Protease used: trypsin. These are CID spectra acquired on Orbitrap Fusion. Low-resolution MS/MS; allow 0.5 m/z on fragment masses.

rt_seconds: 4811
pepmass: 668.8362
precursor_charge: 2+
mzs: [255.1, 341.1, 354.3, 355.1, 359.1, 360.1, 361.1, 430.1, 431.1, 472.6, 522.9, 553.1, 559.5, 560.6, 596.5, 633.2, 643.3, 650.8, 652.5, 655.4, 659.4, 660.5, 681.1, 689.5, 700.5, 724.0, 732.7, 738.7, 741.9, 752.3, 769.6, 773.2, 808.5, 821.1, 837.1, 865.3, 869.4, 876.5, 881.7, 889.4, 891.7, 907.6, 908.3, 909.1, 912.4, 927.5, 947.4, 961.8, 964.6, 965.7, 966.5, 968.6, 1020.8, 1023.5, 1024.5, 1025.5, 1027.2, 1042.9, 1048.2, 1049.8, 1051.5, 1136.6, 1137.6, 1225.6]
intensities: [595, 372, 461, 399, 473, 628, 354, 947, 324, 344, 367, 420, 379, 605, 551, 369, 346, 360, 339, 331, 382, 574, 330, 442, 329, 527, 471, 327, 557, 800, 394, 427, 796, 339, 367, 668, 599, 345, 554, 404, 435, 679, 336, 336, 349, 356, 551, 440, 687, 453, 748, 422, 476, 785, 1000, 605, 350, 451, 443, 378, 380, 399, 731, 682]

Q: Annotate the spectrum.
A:
  752.3 y6
  865.3 y7
  966.5 y8
  1023.5 y9
  1136.6 y10

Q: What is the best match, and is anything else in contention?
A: LSLGTITDEEMK 99%

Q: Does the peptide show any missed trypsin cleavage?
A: Count: 0.

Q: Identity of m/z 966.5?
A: The m/z 966.5 peak is y8, meaning the last 8 residues (TITDEEMK), charge 1+.